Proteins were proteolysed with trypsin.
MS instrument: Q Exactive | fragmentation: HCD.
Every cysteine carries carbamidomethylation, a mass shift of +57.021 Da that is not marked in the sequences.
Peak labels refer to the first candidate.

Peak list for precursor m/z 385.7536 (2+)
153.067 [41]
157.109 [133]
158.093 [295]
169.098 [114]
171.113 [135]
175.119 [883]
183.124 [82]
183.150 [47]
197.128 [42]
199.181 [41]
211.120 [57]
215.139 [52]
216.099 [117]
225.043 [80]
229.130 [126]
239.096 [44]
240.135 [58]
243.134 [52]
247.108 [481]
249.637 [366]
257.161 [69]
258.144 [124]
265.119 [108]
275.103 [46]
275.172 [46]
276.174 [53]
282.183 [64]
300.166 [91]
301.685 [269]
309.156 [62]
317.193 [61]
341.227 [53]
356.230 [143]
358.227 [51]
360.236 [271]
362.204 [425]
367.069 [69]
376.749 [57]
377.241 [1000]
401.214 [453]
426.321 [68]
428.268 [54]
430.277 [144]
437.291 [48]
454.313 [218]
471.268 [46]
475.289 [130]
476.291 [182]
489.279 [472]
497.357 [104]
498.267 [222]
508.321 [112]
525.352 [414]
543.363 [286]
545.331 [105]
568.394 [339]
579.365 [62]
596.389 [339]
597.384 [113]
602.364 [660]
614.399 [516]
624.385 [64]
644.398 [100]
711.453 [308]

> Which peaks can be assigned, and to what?
175.119 = y1, 317.193 = y3, 430.277 = y4, 543.363 = y5, 614.399 = y6, 341.227 = b3, 454.313 = b4, 525.352 = b5, 596.389 = b6, 157.109 = y1-18, 158.093 = y1-17, 229.130 = y2-17, 300.166 = y3-17, 211.120 = b2-17, 437.291 = b4-17, 508.321 = b5-17, 579.365 = b6-17, 426.321 = a4, 497.357 = a5, 568.394 = a6, 376.749 = parent-18^2, 377.241 = parent-17^2

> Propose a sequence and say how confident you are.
{"RAILAAR": "confident"}

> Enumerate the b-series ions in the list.
b3, b4, b5 and b6.

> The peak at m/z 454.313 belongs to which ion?
The peak at m/z 454.313 is the ion b4, which here means the first 4 residues (RAIL), charge 1+.

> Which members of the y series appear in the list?
y1, y3, y4, y5 and y6.